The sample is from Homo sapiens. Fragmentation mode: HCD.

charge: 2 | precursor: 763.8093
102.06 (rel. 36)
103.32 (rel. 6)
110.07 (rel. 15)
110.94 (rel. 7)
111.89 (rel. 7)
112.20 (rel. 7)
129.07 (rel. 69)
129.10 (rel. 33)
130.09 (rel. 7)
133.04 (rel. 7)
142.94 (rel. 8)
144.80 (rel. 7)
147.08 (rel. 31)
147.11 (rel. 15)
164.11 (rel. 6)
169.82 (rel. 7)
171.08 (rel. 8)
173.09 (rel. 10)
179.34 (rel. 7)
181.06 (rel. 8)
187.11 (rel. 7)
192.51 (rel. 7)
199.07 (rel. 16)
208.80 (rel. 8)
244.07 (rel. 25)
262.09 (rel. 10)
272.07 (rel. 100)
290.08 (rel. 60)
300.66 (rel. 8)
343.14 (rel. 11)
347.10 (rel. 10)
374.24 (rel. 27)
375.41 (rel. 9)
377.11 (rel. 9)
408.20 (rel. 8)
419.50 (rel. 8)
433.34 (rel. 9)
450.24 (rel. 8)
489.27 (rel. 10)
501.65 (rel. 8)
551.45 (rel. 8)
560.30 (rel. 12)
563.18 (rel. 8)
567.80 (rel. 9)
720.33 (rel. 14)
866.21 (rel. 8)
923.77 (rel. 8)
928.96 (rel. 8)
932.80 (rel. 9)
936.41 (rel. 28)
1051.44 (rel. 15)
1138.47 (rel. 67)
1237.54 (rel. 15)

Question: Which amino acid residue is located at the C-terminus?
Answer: Lysine, symbol K.

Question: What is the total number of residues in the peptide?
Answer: Number of residues: 13.

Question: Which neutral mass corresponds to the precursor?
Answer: Neutral mass: 1525.604 Da; formula: (m/z − 1.00728) × 2.

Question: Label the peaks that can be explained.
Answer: 147.11 y1+ +K, 374.24 y3+ +NL, 489.27 y4+ +D, 560.30 y5+ +A, 720.33 y6+ +C(cam), 936.41 y8+ +SE, 1051.44 y9+ +D, 1138.47 y10+ +S, 1237.54 y11+ +V, 290.08 b2+ +EC(cam), 129.10 y1-H2O+, 130.09 y1-NH3+, 272.07 b2-H2O+, 102.06 a1+, 262.09 a2+, 187.11 internal-VS, 347.10 internal-C(cam)AD, 377.11 internal-SEC(cam), 133.04 imm. C(cam)

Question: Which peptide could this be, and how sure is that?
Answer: EC(cam)VSDSEC(cam)ADNLK (0.99)

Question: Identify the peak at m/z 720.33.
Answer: The identity of the m/z 720.33 peak is y6+: the last 6 residues (CADNLK), charge 1+.